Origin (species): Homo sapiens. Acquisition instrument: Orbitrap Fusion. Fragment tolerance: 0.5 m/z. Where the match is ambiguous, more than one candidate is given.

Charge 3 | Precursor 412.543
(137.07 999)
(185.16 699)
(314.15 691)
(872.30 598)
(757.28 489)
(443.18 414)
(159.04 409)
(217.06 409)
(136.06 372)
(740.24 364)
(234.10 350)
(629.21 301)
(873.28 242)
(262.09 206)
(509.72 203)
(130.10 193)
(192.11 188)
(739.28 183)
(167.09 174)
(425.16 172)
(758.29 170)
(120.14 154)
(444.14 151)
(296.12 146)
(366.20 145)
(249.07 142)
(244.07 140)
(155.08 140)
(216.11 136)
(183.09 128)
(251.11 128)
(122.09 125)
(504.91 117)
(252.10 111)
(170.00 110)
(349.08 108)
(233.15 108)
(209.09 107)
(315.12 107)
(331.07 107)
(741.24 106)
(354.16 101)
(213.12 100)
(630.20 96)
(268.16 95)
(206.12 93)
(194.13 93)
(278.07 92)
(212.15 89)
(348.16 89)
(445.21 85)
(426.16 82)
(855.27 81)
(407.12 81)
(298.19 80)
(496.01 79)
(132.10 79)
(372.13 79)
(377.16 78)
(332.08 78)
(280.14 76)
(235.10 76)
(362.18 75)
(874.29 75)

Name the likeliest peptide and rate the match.
1. LNK[Label:13C(6)15N(2)]DQWEER[Label:13C(6)15N(4)] 99%

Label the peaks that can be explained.
185.16 -> y1, 314.15 -> y2, 443.18 -> y3, 629.21 -> y4, 757.28 -> y5, 872.30 -> y6, 504.91 -> y7++, 167.09 -> y1-H2O, 296.12 -> y2-H2O, 425.16 -> y3-H2O, 855.27 -> y6-NH3, 159.04 -> imm W, 444.14 -> y3 isotope, 630.20 -> y4 isotope, 758.29 -> y5 isotope, 873.28 -> y6 isotope

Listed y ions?
y1, y2, y3, y4, y5, y6 and y7.

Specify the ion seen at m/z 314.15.
That's y2 at m/z 314.15, in other words the last 2 residues (ER), charge 1+.

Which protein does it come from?
Moesin (MSN, P26038), residues 163 to 171.